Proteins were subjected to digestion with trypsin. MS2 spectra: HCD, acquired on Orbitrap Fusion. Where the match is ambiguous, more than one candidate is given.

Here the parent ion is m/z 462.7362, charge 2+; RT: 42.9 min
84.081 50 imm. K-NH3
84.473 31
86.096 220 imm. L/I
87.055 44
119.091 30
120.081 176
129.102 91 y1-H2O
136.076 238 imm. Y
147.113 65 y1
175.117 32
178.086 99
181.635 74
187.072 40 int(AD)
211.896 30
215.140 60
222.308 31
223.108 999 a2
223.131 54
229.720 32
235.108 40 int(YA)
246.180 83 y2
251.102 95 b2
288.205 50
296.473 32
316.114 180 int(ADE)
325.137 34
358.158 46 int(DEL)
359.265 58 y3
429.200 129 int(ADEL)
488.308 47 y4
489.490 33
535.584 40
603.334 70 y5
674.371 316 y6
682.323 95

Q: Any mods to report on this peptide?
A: None.

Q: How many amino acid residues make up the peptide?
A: Peptide length = 8 residues.

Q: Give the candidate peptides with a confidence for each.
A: SYADELVK
Match probability: 0.99

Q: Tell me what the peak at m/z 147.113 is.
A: m/z 147.113 is y1: the last residue (K), charge 1+.

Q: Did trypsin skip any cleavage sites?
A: Zero.

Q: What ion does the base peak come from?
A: The ion at m/z 223.108 is a2, corresponding to the first 2 residues (SY), charge 1+, minus CO.

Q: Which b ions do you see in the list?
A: b2.